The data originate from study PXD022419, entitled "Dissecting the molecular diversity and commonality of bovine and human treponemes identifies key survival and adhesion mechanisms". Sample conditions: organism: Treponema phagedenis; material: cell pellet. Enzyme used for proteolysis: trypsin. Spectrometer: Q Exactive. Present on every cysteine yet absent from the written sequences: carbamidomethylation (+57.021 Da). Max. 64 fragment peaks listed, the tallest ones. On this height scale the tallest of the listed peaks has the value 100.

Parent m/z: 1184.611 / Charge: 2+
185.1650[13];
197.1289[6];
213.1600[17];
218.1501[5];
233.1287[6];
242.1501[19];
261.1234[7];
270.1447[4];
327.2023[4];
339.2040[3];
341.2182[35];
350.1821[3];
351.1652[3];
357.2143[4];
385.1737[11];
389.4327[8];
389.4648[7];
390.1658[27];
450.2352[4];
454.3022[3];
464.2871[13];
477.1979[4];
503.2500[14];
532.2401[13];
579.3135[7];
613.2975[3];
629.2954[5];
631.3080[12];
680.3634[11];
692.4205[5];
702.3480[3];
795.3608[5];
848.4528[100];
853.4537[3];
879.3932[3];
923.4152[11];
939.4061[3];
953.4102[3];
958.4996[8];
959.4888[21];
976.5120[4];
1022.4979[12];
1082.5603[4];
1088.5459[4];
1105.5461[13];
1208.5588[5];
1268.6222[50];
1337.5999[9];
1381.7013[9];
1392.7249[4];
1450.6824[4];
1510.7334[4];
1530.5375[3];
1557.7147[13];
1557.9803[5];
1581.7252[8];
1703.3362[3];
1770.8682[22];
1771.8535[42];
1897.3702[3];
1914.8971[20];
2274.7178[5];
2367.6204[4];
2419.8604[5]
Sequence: VLQIGSPYEIYEQPATDFVAK [99%]
Mods: none
Explained intensity: 69%
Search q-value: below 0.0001
Protein: Spermidine/putrescine import ATP-binding protein PotA (potA, A0AAF1DBD2)
Position in protein: 214-234
Measured neutral mass: 2367.207 Da
Stretches of unproven order: V1-L2, G5-S6, P7-Y8, P14-A15, F18-V19, A20-K21
Matched peaks:
185.1650[13] a2;
197.1289[6] ?;
213.1600[17] b2;
218.1501[5] y2;
233.1287[6] internal-PY-CO;
242.1501[19] internal-LQ;
261.1234[7] internal-PY;
270.1447[4] internal-PAT;
327.2023[4] ?;
339.2040[3] ?;
341.2182[35] b3;
350.1821[3] ?;
351.1652[3] ?;
357.2143[4] ?;
385.1737[11] internal-PATD;
389.4327[8] ?;
389.4648[7] ?;
390.1658[27] internal-PYE;
450.2352[4] ?;
454.3022[3] b4;
464.2871[13] y4;
477.1979[4] internal-SPYE;
503.2500[14] internal-PYEI;
532.2401[13] internal-PATDF;
579.3135[7] y5;
613.2975[3] ?;
629.2954[5] ?;
631.3080[12] internal-PATDFV;
680.3634[11] y6;
692.4205[5] ?;
702.3480[3] ?;
795.3608[5] internal-PYEIYE;
848.4528[100] y8;
853.4537[3] ?;
879.3932[3] ?;
923.4152[11] ?;
939.4061[3] ?;
953.4102[3] ?;
958.4996[8] y9-H2O;
959.4888[21] y9-NH3;
976.5120[4] y9;
1022.4979[12] ?;
1082.5603[4] ?;
1088.5459[4] ?;
1105.5461[13] y10;
1208.5588[5] ?;
1268.6222[50] y11;
1337.5999[9] ?;
1381.7013[9] y12;
1392.7249[4] ?;
1450.6824[4] ?;
1510.7334[4] y13;
1530.5375[3] ?;
1557.7147[13] ?;
1557.9803[5] ?;
1581.7252[8] ?;
1703.3362[3] ?;
1770.8682[22] y15;
1771.8535[42] ?;
1897.3702[3] ?;
1914.8971[20] y17;
2274.7178[5] ?;
2367.6204[4] ?;
2419.8604[5] ?